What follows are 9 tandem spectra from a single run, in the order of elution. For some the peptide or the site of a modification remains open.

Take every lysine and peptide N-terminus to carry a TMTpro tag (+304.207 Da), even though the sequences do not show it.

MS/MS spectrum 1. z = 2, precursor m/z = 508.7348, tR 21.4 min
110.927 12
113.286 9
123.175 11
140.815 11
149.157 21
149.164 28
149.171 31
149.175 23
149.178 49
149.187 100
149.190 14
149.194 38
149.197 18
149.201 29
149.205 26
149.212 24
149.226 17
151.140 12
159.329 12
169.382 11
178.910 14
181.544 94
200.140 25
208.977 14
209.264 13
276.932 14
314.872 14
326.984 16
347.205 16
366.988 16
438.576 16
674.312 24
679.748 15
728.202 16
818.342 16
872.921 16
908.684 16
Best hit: unassigned

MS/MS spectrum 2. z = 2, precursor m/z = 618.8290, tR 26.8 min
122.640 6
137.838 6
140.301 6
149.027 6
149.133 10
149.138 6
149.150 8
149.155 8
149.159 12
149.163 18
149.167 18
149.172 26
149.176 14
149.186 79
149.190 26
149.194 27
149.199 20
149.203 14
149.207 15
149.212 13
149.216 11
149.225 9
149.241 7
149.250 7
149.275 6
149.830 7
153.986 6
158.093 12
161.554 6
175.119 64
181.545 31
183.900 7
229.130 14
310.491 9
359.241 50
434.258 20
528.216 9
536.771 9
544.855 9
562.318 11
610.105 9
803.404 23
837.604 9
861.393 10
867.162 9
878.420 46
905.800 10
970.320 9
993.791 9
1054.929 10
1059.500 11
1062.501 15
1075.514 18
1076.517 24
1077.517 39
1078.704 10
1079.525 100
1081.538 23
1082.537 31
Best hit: not identified

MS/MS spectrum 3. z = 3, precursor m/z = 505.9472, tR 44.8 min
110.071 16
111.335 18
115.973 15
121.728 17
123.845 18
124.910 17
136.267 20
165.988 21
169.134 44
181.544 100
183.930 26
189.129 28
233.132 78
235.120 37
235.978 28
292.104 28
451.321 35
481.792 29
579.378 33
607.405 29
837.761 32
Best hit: unknown

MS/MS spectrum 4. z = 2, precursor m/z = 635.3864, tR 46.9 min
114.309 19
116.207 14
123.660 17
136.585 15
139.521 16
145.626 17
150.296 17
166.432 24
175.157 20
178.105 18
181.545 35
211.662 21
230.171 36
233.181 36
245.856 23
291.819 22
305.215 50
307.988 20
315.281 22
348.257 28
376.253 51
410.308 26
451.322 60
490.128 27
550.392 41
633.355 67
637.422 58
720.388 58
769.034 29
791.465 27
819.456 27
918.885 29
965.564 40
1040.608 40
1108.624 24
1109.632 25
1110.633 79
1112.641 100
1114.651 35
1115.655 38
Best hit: unassigned

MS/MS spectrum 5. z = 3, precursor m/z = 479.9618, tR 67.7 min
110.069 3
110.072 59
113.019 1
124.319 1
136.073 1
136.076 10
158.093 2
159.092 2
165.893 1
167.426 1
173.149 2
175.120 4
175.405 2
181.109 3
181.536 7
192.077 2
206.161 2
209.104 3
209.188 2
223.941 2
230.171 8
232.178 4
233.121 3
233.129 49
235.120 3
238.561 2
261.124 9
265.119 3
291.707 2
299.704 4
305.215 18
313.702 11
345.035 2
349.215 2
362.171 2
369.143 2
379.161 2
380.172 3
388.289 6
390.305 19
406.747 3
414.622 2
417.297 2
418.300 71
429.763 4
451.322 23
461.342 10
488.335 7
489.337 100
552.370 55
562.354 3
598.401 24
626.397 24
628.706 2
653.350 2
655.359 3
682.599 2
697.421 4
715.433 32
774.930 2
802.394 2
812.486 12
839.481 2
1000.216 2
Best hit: LAHPYTK
Reliability: 90%
PTMs: only the fixed ones
Peaks accounted for:
110.069 3 ?
110.072 59 immonium H
113.019 1 ?
124.319 1 ?
136.073 1 ?
136.076 10 immonium Y
158.093 2 ?
159.092 2 ?
165.893 1 ?
167.426 1 ?
173.149 2 ?
175.120 4 ?
175.405 2 ?
181.109 3 AH-CO internal
181.536 7 ?
192.077 2 ?
206.161 2 ?
209.104 3 AH internal
209.188 2 ?
223.941 2 ?
230.171 8 ?
232.178 4 ?
233.121 3 ?
233.129 49 PY-CO internal
235.120 3 HP internal
238.561 2 ?
261.124 9 PY internal
265.119 3 YT internal
291.707 2 ?
299.704 4 ?
305.215 18 whole tag
313.702 11 b3^2+
345.035 2 ?
349.215 2 y3-H2O^2+
362.171 2 PYT internal
369.143 2 ?
379.161 2 ?
380.172 3 ?
388.289 6 ?
390.305 19 a1
406.747 3 y4^2+
414.622 2 ?
417.297 2 ?
418.300 71 b1
429.763 4 ?
451.322 23 y1
461.342 10 a2
488.335 7 ?
489.337 100 b2
552.370 55 y2
562.354 3 ?
598.401 24 a3
626.397 24 b3
628.706 2 ?
653.350 2 ?
655.359 3 ?
682.599 2 ?
697.421 4 y3-H2O
715.433 32 y3
774.930 2 ?
802.394 2 ?
812.486 12 y4
839.481 2 ?
1000.216 2 ?

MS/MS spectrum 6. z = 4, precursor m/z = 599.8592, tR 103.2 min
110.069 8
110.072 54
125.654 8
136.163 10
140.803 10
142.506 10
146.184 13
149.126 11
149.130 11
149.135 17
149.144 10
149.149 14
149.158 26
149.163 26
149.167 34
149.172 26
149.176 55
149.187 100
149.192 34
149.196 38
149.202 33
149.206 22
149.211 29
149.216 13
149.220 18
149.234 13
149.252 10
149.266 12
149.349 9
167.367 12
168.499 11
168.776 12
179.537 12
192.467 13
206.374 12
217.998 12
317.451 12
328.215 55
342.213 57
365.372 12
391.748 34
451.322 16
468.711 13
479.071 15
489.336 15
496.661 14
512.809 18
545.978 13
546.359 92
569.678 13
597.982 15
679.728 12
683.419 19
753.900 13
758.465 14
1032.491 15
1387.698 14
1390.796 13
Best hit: AIGHVIEEGGVKM(+15.99)K
Reliability: 75%
Peaks accounted for:
110.069 8 ?
110.072 54 immonium H
125.654 8 ?
136.163 10 ?
140.803 10 ?
142.506 10 ?
146.184 13 ?
149.126 11 ?
149.130 11 ?
149.135 17 ?
149.144 10 ?
149.149 14 ?
149.158 26 ?
149.163 26 ?
149.167 34 ?
149.172 26 ?
149.176 55 ?
149.187 100 ?
149.192 34 ?
149.196 38 ?
149.202 33 ?
149.206 22 ?
149.211 29 ?
149.216 13 ?
149.220 18 ?
149.234 13 ?
149.252 10 ?
149.266 12 ?
149.349 9 ?
167.367 12 ?
168.499 11 ?
168.776 12 ?
179.537 12 ?
192.467 13 ?
206.374 12 ?
217.998 12 ?
317.451 12 ?
328.215 55 ?
342.213 57 b4^2+
365.372 12 ?
391.748 34 b5^2+
451.322 16 y1
468.711 13 ?
479.071 15 ?
489.336 15 b2
496.661 14 ?
512.809 18 b7^2+
545.978 13 ?
546.359 92 b3
569.678 13 ?
597.982 15 ?
679.728 12 ?
683.419 19 b4
753.900 13 ?
758.465 14 ?
1032.491 15 ?
1387.698 14 ?
1390.796 13 ?

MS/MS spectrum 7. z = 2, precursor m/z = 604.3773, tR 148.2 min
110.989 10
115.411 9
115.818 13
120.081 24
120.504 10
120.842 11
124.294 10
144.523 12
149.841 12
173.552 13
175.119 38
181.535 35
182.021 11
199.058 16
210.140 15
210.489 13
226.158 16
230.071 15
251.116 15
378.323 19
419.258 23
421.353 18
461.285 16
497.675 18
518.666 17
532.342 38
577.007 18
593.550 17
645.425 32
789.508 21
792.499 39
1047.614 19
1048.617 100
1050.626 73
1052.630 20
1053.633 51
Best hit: NLLFLQR
Reliability: 50%
Other contenders: NILFLQR, probability 5%
I/L variants: identical fragment masses.
Peaks accounted for for the leading candidate:
110.989 10 ?
115.411 9 ?
115.818 13 ?
120.081 24 immonium F
120.504 10 ?
120.842 11 ?
124.294 10 ?
144.523 12 ?
149.841 12 ?
173.552 13 ?
175.119 38 y1
181.535 35 ?
182.021 11 ?
199.058 16 ?
210.140 15 ?
210.489 13 ?
226.158 16 ?
230.071 15 ?
251.116 15 ?
378.323 19 ?
419.258 23 b1
421.353 18 ?
461.285 16 ?
497.675 18 ?
518.666 17 ?
532.342 38 b2
577.007 18 ?
593.550 17 ?
645.425 32 b3
789.508 21 y6
792.499 39 b4
1047.614 19 ?
1048.617 100 ?
1050.626 73 ?
1052.630 20 ?
1053.633 51 ?

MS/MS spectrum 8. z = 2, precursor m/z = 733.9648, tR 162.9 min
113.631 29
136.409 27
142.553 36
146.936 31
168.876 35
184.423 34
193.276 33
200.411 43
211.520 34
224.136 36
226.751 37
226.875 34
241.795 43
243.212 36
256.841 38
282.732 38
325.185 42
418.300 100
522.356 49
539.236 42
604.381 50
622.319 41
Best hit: unassigned

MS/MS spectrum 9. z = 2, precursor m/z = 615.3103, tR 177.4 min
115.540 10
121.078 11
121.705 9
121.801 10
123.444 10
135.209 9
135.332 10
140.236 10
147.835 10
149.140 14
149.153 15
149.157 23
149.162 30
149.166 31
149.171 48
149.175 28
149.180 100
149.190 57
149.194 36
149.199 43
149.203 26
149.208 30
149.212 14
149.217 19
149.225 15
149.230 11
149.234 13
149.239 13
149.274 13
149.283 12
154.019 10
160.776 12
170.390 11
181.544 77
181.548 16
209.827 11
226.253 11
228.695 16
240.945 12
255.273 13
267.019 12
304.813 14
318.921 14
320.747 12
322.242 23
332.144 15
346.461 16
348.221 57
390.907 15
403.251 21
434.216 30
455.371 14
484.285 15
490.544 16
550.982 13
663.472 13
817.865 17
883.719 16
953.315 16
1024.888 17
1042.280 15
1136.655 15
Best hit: unidentified

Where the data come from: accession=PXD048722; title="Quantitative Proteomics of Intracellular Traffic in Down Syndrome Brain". Sample source (organism): Mus musculus. Cortex synaptic (Triton-insoluble) fraction; urea/thiourea extraction, barocycler trypsin digestion, TMTpro 16plex labelling, high-pH reversed-phase fractionation with concatenation; nanoLC C18 on Orbitrap Eclipse with FAIMS (CV -45/-60/-75), HCD MS2. Experimental condition: strain: Ts65Dn x B6C3F1 offspring; material: cerebral cortex synaptic fraction; extract: Triton-insoluble synaptic fraction. Proteolytic enzyme: trypsin.